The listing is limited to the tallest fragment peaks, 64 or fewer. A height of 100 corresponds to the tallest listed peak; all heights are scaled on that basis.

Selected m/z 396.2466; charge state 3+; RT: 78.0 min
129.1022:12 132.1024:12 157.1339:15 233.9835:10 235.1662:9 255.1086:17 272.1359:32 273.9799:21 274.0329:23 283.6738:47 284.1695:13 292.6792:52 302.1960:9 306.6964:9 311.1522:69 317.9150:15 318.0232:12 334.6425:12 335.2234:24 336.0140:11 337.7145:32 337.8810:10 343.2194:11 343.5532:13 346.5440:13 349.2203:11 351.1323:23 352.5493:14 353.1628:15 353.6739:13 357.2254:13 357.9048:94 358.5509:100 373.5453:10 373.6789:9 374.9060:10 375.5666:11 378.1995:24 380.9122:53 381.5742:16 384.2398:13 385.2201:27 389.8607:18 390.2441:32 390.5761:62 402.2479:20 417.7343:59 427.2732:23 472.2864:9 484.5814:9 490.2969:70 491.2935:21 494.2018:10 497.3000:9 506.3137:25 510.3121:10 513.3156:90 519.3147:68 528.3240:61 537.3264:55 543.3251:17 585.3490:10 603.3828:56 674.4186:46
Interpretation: DRLKAIRTTL
Conf.: secure, 99%
Explained intensity: 50%
Stretches of unproven order: none
Matched peaks: 357.9048 y9^3+, 513.3156 b4, 490.2969 y4, 519.3147 b9-18^2+, 390.5761 precursor-17^3+, 528.3240 b9^2+, 603.3828 y5, 292.6792 b5^2+, 283.6738 b5-18^2+, 674.4186 y6, 390.2441 precursor-18^3+, 337.7145 y6^2+, 272.1359 b2, 385.2201 b3, 427.2732 b7^2+, 255.1086 b2-17, 284.1695 b5-17^2+, 357.2254 a3, 132.1024 y1, 349.2203 b6^2+, 472.2864 y4-18, 302.1960 y5^2+

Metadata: This one is from Homo sapiens. The sample: material: peripheral blood mononuclear cells; clinical group: acute myeloid leukemia; extract: HLA-bound peptides (immunoprecipitation). A protease was not used on the sample before the peptides were measured. Fragmentation used: CID.